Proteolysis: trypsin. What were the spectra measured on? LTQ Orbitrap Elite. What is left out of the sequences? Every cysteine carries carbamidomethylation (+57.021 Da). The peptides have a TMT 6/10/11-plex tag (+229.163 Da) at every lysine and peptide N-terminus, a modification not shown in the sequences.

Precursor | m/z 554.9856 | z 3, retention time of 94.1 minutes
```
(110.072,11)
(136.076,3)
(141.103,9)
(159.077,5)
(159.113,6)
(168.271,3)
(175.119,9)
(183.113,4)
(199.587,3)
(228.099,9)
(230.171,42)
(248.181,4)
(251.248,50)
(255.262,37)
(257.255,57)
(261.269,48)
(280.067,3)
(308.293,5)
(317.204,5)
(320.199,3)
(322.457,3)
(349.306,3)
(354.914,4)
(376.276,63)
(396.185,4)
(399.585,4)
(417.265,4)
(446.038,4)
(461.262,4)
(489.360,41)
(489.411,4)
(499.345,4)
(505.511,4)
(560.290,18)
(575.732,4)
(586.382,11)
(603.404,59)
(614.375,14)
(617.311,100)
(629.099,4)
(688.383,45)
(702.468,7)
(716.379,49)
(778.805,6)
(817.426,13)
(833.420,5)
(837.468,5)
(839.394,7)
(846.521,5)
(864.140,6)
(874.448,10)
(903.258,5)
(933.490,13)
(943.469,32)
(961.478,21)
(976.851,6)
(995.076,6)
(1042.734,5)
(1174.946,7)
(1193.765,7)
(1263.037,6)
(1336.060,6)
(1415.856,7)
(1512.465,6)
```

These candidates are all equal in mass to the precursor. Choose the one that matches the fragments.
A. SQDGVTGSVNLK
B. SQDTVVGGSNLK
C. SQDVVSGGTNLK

The answer is A. b and y ions matched: 12 for A, 5 for B and 5 for C.

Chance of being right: 99%
Identified fragments:
y1 +K 376.276
y2 +L 489.360
y3 +N 603.404
y4 +V 702.468
y6 +GS 846.521
b1 +S 317.204
b3 +QD 560.290
b4 +G 617.311
b5 +V 716.379
b6 +T 817.426
b7 +G 874.448
b8 +S 961.478
y3-NH3 586.382
b8-H2O 943.469
a2 417.265
a5 688.383
a8 933.490
int. TG 159.077
cleaved tag 230.171